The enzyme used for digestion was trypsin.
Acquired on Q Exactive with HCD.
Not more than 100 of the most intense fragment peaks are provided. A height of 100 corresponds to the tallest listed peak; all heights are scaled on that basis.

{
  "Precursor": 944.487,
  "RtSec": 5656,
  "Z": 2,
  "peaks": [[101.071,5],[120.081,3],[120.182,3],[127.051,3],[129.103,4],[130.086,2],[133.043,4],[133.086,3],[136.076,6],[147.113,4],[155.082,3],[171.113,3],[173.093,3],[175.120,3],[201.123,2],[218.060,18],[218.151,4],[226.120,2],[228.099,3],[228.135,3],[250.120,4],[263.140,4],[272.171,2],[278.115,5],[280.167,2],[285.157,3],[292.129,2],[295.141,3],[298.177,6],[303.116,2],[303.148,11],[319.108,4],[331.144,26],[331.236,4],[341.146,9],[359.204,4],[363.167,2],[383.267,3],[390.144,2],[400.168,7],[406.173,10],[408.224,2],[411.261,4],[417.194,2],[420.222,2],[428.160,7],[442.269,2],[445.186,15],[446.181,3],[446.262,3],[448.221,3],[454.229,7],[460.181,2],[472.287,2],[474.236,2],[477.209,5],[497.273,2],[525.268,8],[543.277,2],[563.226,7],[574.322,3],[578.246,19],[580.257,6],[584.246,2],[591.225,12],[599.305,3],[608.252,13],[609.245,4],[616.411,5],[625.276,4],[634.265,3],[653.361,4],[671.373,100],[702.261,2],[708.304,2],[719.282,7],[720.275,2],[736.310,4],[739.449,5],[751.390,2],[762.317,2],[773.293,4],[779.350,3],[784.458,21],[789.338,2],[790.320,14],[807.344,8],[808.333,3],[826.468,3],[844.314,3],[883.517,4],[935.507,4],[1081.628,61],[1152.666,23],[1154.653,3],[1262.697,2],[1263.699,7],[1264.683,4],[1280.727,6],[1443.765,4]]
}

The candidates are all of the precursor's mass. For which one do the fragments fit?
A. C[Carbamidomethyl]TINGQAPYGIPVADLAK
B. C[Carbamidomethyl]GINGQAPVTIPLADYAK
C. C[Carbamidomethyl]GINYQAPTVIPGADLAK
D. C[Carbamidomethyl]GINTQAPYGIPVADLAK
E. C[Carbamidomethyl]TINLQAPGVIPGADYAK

C, peptide C[Carbamidomethyl]GINYQAPTVIPGADLAK. Count of matched b and y ions: 6 for A, 6 for B, 18 for C, 10 for D and 3 for E.

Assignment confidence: 99%
Marked peaks: {"Q immonium": 101.071, "y1-H2O": 129.103, "y1-NH3": 130.086, "a1": 133.043, "Y immonium": 136.076, "y1": 147.113, "internal-PG": 155.082, "internal-GI": 171.113, "y2-NH3": 201.123, "b2": 218.060, "y2": 218.151, "internal-PGA": 226.120, "internal-IN": 228.135, "internal-NY-CO": 250.120, "internal-NY": 278.115, "internal-PTV-H2O": 280.167, "internal-GIN": 285.157, "internal-YQ": 292.129, "internal-PTV": 298.177, "a3": 303.148, "b3": 331.144, "y3": 331.236, "internal-PGAD": 341.146, "internal-YQA": 363.167, "internal-NYQ": 406.173, "internal-PTVI": 411.261, "a4": 417.194, "b4-NH3": 428.160, "y9^2": 442.269, "b4": 445.186, "y4": 446.262, "internal-GINY": 448.221, "internal-PGADL": 454.229, "internal-NYQA": 477.209, "internal-PGADLA": 525.268, "y6": 574.322, "a5": 580.257, "b5-NH3": 591.225, "b5": 608.252, "y7-H2O": 653.361, "y7": 671.373, "b6-NH3": 719.282, "b6": 736.310, "a7": 779.350, "y8": 784.458, "b7-H2O": 789.338, "b7-NH3": 790.320, "b7": 807.344, "y9": 883.517, "y11": 1081.628, "y12": 1152.666, "y13-NH3": 1263.699, "y13": 1280.727}